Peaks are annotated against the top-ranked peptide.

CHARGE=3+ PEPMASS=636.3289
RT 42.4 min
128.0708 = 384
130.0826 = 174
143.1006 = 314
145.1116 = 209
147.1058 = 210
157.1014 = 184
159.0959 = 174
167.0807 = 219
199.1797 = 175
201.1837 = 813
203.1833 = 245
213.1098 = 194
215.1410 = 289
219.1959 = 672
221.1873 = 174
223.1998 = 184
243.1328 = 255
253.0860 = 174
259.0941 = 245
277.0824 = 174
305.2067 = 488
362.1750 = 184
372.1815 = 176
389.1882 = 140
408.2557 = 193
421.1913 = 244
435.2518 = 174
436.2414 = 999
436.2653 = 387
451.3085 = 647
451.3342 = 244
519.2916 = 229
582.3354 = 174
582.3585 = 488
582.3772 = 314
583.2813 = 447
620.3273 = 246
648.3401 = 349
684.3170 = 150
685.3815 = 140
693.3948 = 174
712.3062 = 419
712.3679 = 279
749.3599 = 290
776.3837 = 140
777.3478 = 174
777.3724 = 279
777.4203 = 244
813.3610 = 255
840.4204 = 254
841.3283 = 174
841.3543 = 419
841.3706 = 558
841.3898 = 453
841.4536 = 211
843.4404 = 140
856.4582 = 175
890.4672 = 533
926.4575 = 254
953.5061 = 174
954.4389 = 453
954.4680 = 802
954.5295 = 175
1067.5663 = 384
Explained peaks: 451.3085 = y(1) | 582.3585 = y(2) | 840.4204 = y(4) | 953.5061 = y(5) | 436.2414 = b(1) | 583.2813 = b(2) | 712.3062 = b(3) | 841.3706 = b(4) | 954.4680 = b(5) | 1067.5663 = b(6) | 693.3948 = y(3)-H2O | 777.3724 = b(4)-CH4SO | 408.2557 = a(1) | 684.3170 = a(3) | 813.3610 = a(4) | 926.4575 = a(5) | 305.2067 = tag ion
Putative peptide: [iTRAQ8plex]-MM[Oxidation]EELLEEMK[iTRAQ8plex]
ID confidence: 95%
Modified residues: an iTRAQ 8-plex tag on the N-terminus, oxidation on M2 and an iTRAQ 8-plex tag on K10
Molecular formula: C67[13C]14H139N17[15N]2O26S3
Theoretical neutral mass: 1905.9711 Da
Precursor error: -3.3 ppm
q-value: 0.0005
From protein: DUF1641 domain-containing protein (TEU_11430, A0A097QWR8)
Organism: Thermococcus eurythermalis
Measured neutral mass: 1905.965 Da

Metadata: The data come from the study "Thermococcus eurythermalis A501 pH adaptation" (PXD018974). Organism: Thermococcus eurythermalis. The proteome of the piezophilic hyperthermophilic archaeon Thermococcus eurythermalis A501 was profiled to study cross-stress adaptation. This dataset covers pH adaptation: cells grown at low pH (pH 4) or high pH (pH 9), compared with optimal conditions (85°C, pH 7, 2.3% NaCl), with four replicate cultures per condition quantified by 8-plex iTRAQ. Cleaved with trypsin. Analysis was carried out on TripleTOF 5600.